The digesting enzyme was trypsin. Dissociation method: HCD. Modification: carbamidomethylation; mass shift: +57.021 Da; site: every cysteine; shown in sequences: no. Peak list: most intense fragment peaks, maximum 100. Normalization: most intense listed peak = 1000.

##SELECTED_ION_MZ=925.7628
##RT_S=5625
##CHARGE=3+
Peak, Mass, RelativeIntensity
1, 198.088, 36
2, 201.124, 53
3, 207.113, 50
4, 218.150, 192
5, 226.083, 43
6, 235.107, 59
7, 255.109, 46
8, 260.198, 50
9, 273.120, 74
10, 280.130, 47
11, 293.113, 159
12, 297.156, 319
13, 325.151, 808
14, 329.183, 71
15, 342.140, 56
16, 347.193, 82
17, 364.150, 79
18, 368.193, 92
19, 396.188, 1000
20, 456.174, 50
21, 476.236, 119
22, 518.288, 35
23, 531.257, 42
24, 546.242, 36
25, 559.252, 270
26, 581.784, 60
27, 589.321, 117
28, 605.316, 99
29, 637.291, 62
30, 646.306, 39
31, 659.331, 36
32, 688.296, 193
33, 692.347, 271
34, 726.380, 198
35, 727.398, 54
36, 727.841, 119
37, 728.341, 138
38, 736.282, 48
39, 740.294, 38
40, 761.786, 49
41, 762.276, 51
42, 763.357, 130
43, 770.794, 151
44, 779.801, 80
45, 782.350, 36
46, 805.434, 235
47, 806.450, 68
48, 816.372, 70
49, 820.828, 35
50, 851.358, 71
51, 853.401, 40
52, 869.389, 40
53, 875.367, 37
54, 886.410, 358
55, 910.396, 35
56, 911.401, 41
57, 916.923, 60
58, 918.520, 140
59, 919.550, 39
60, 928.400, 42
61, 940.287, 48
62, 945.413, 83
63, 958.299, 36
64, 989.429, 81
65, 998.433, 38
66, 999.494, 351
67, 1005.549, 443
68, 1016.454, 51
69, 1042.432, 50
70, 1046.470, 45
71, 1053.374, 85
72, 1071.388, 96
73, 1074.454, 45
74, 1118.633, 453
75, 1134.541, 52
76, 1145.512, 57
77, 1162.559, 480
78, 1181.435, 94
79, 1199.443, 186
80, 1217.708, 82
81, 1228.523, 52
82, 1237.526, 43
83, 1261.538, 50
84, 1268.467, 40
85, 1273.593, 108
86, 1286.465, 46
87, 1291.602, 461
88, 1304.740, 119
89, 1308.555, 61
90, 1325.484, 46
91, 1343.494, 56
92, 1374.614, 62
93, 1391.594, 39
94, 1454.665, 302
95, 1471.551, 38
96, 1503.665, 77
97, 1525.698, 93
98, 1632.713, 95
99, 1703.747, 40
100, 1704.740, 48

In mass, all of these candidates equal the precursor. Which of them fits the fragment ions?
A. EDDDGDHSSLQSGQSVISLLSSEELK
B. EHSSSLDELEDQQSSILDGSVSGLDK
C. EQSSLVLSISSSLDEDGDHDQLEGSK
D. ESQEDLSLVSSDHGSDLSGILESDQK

EDDDGDHSSLQSGQSVISLLSSEELK, option A.

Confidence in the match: 99%
Peak identities: 255.11 (int. QSG-H2O), 260.20 (y_2), 273.12 (int. QSG), 329.18 (int. SLQ), 518.29 (y_4), 605.32 (y_5), 692.35 (y_6), 736.28 (b_14²⁺), 770.79 (b_15-H2O²⁺), 779.80 (b_15²⁺), 805.43 (y_7), 820.83 (b_16-NH3²⁺), 918.52 (y_8), 940.29 (b_9-H2O), 958.30 (b_9), 1005.55 (y_9), 1053.37 (b_10-H2O), 1071.39 (b_10), 1118.63 (y_10), 1181.44 (b_11-H2O), 1199.44 (b_11), 1217.71 (y_11), 1268.47 (b_12-H2O), 1286.47 (b_12), 1304.74 (y_12), 1325.48 (b_13-H2O), 1343.49 (b_13), 1471.55 (b_14)